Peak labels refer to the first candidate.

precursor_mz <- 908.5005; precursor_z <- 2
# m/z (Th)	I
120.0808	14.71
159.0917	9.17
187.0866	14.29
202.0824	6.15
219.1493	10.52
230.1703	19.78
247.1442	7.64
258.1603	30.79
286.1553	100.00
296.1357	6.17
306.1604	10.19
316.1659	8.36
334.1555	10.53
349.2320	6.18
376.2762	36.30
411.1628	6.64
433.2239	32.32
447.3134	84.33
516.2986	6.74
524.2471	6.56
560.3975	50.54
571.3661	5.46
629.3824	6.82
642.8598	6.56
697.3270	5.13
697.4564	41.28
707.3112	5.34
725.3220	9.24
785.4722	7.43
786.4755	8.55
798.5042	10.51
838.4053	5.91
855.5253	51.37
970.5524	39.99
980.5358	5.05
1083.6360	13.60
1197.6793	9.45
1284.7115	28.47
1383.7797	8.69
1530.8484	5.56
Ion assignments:
mz,ion
120.0808,imm F
159.0917,imm W
202.0824,internal SN
219.1493,internal FV-CO
230.1703,whole tag
247.1442,internal FV
258.1603,a2
286.1553,b2
296.1357,internal GTH
306.1604,internal WF-CO
334.1555,internal WF
376.2762,y1
411.1628,internal DGTH
433.2239,b3
447.3134,y2
560.3975,y3
642.8598,y10 2+
697.4564,y4
798.5042,y5
855.5253,y6
970.5524,y7
1083.6360,y8
1197.6793,y9
1284.7115,y10
1383.7797,y11
1530.8484,y12
Peptide candidates: {"VWFVSNIDGTHIAK[+229.1629]": "very high"}
Explained intensity: 87%; Bond coverage: 12 of 13; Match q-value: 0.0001; Observed mass: 1814.986 Da; Residues whose order the peaks leave open: V1-W2

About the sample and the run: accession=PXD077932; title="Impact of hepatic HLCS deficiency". Sample: Mus musculus. Conditions of this sample: run type: fraction series; material: liver; genotype: Hlcs floxed; time: 24 h fasted; tmt mix: eGFP-injected control and iCre-injected Hlcs liver knockout; fraction: 8. Proteins were subjected to digestion with trypsin. Acquisition details: instrument Orbitrap Fusion Lumos, fragmentation HCD.